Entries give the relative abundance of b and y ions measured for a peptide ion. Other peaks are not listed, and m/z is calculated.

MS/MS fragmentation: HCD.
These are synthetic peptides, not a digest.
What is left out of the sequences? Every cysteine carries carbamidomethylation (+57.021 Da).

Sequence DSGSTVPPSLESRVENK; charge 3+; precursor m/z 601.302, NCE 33
147.113 1 y1
203.066 5 b2
260.088 2 b3
261.156 3 y2
347.120 2 b4
366.704 1 y6^2
390.198 1 y3
448.167 1 b5
489.267 1 y4
531.283 2 y9^2
547.236 1 b6
579.809 19 y10^2
628.336 100 y11^2
677.870 3 y12^2
732.400 2 y6
771.910 1 y14^2
800.420 1 y15^2
828.397 1 b16^2
861.442 2 y7
974.527 2 y8
1061.559 4 y9
1158.611 9 y10
1255.664 7 y11

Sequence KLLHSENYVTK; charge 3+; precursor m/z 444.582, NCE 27
147.113 58 y1
246.668 15 b4^2
248.160 44 y2
290.184 6 b5^2
347.229 11 y3
354.706 4 b6^2
355.270 7 b3
411.727 8 b7^2
420.709 9 y7^2
489.238 61 y8^2
492.329 16 b4
493.259 28 b8^2
510.292 12 y4
542.793 11 b9^2
545.780 39 y9^2
593.317 22 b10^2
602.322 100 y10^2
624.335 37 y5
753.378 17 y6
840.410 50 y7
977.469 10 y8
985.510 15 b8

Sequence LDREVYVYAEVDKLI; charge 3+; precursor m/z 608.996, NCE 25
132.102 98 y1
245.186 24 y2
388.701 16 b6^2
394.232 16 y7^2
475.763 20 y8^2
488.308 26 y4
519.766 20 b8^2
587.376 41 y5
613.330 16 b5
656.363 16 y11^2
716.419 61 y6
776.394 81 b6
787.456 60 y7
790.901 22 b13^2
847.443 99 b14^2
875.462 100 b7
950.519 47 y8
1038.526 42 b8
1337.674 13 b11

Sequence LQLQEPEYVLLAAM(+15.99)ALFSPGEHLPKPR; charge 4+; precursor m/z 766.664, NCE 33
175.119 26 y1
242.150 98 b2
249.163 7 y4^2
272.172 27 y2
355.234 16 b3
374.235 6 y6^2
400.267 6 y3
467.267 5 y8^2
483.293 11 b4
497.319 100 y4
515.793 76 y9^2
556.296 3 y15^3
559.309 61 y10^2
610.404 22 y5
612.335 39 b5
632.844 56 y11^2
655.364 4 y18^3
689.385 47 y12^2
709.388 3 b6
724.904 49 y13^2
747.462 24 y6
798.422 34 y14^2
833.940 35 y15^2
838.430 40 b7
869.459 42 y16^2
926.001 22 y17^2
941.502 3 y25^3
982.543 16 y18^2
1001.494 44 b8
1030.579 91 y9
1032.077 5 y19^2
1100.562 50 b9
1113.609 3 y20^2
1117.611 53 y10
1213.646 25 b10
1226.656 7 y22^2
1264.680 44 y11
1377.764 11 y12
1448.801 8 y13

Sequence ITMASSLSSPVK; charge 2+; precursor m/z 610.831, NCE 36
147.113 100 y1
215.139 58 b2
246.181 7 y2
343.234 89 y3
430.266 40 y4
517.298 40 y5
630.382 14 y6
717.414 36 y7
804.446 80 y8
875.483 99 y9
1006.524 88 y10
1107.571 42 y11

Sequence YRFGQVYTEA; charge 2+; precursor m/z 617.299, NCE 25
219.098 28 y2
320.145 24 y3
457.730 9 b7^2
483.209 11 y4
508.253 26 b8^2
572.775 14 b9^2
652.320 23 b5
751.389 88 b6
914.452 100 b7
1015.500 68 b8
1070.526 27 y9

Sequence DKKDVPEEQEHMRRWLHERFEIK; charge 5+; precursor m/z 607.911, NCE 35
147.113 86 y1
244.129 27 b2
260.197 20 y2
487.251 14 b4
586.320 15 b5
656.344 12 y14^3
693.346 12 b16^3
742.045 27 y16^3
785.059 35 y17^3
812.415 25 b7
817.410 100 y18^3
888.775 14 y20^3

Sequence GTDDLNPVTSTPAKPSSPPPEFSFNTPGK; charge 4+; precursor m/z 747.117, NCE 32
159.076 85 b2
274.103 25 b3
301.187 100 y3
389.130 58 b4
402.235 24 y4
502.214 49 b5
610.801 67 y11^2
616.257 67 b6
659.327 69 y12^2
663.346 42 y6
713.310 24 b7
897.446 44 y8
1123.542 98 y10
1220.595 64 y11
1317.647 34 y12

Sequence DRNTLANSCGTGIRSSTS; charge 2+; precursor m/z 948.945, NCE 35
106.050 1 y1
207.098 4 y2
272.135 10 b2
386.178 5 b3
487.226 4 b4
537.263 6 y5
600.310 4 b5
650.347 1 y6
671.347 7 b6
707.368 6 y7
758.868 11 b14^2
785.390 7 b7
802.384 3 b15^2
808.416 2 y8
845.900 3 b16^2
865.437 9 y9
872.422 4 b8
891.432 100 y17^2
896.424 13 b17^2
1025.468 4 y10
1032.453 3 b9
1112.500 5 y11
1190.522 3 b11
1226.543 9 y12
1247.543 5 b12
1297.580 10 y13
1360.627 2 b13
1410.664 5 y14

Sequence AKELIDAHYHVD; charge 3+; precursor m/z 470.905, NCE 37
134.045 61 y1
200.139 65 b2
233.113 48 y2
329.182 38 b3
335.651 49 y5^2
370.172 100 y3
371.169 55 y6^2
428.683 21 y7^2
442.266 25 b4
485.225 29 y8^2
533.235 59 y4
670.294 42 y5
741.331 33 y6
856.358 60 y7
878.473 13 b8
969.442 33 y8
1041.536 12 b9